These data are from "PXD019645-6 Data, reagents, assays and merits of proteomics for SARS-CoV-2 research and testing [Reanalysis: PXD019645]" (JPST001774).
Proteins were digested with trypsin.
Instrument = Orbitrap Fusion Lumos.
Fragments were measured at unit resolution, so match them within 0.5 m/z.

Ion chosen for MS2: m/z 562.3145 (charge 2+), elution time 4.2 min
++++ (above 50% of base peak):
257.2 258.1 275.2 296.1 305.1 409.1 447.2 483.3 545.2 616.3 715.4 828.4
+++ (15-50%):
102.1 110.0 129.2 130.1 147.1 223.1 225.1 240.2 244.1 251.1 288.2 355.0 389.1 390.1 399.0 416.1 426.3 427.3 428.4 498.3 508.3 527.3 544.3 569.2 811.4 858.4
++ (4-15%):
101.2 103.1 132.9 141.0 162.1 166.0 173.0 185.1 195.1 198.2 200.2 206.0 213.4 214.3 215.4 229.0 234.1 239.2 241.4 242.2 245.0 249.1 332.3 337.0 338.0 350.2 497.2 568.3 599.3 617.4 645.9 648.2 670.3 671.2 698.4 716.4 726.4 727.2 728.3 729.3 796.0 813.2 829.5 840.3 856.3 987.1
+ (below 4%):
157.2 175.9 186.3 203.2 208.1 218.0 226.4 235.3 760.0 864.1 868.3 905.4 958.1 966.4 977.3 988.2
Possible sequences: {"ASHLVLNNGAK": "99%"}
PTMs: none
Monoisotopic mass: 1122.6146 Da
Error: -0.1 ppm
Ions assigned: 110.0 = immonium H; 129.2 = y1-H2O; 141.0 = b2-H2O; 147.1 = y1; 218.0 = y2; 257.2 = y3-H2O; 258.1 = y3-NH3; 275.2 = y3; 296.1 = b3; 389.1 = y4; 409.1 = b4; 483.3 = y9++; 508.3 = b5; 599.3 = y6-NH3; 616.3 = y6; 617.4 = y6 iso1; 698.4 = y7-NH3; 715.4 = y7; 716.4 = y7 iso1; 828.4 = y8; 829.5 = y8 iso1